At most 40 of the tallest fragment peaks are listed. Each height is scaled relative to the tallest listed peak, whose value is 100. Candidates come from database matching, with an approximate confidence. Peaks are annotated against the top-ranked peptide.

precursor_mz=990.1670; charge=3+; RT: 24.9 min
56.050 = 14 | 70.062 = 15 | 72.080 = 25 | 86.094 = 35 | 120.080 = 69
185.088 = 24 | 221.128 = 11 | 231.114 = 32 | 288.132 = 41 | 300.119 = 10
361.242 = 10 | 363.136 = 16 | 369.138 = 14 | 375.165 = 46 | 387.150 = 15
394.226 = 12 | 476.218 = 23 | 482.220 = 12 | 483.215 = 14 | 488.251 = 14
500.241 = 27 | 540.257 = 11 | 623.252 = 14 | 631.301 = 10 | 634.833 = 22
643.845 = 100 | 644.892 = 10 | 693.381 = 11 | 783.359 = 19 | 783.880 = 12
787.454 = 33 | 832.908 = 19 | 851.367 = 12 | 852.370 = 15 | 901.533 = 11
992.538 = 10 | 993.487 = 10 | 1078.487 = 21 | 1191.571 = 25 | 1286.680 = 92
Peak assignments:
y3 +TLK	361.24
y7	787.45
y7^2+	394.23
y12	1286.68
y12^2+	643.85
y13^2+ +V	693.38
b4	363.14
b5 +L	476.22
b6 +M(ox)	623.25
b8 +EV	851.37
b10 +NL	1078.49
b11 +L	1191.57
y12-H2O^2+	634.83
internal PSD	300.12
internal PSDS	387.15
imm(P)	70.06
imm(V)	72.08
imm(L/I)	86.09
imm(F)	120.08
Interpretation: SGM(ox)ALM(ox)EVNLLSGFTVPSDSLPLSETLK (high, 90%)
Chemical formula: C129H214N30O45S2
Calculated monoisotopic mass: 2967.4821 Da
Precursor error: -1.0 ppm
Cleavages seen: 10 of 27
Precursor neutral mass: 2967.479 Da
Order not shown by the fragments: S1-A4, E7-V8, N9-L10, S12-T15, P17-L21, P22-E25, T26-K28

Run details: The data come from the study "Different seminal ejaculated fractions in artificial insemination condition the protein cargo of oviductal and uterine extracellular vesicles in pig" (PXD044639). Source organism: Sus scrofa domesticus. Oviductal flushing EVs isolated by serial ultracentrifugation; in-solution trypsin digestion with ProteaseMax, DTT/IAA; AdvanceBio Peptide Mapping C18 column, 0–40% acetonitrile gradient; Agilent 6550 Q-TOF, positive ESI, auto MS/MS. Recorded for this sample: strain: Large White x Landrace crossbred sows; time: day 6 after onset of estrus or insemination; method: Agilent 6550 Q-TOF, reversed-phase C18, positive ESI, auto MS/MS. Digested with trypsin. Tandem mass spectra were obtained by CID.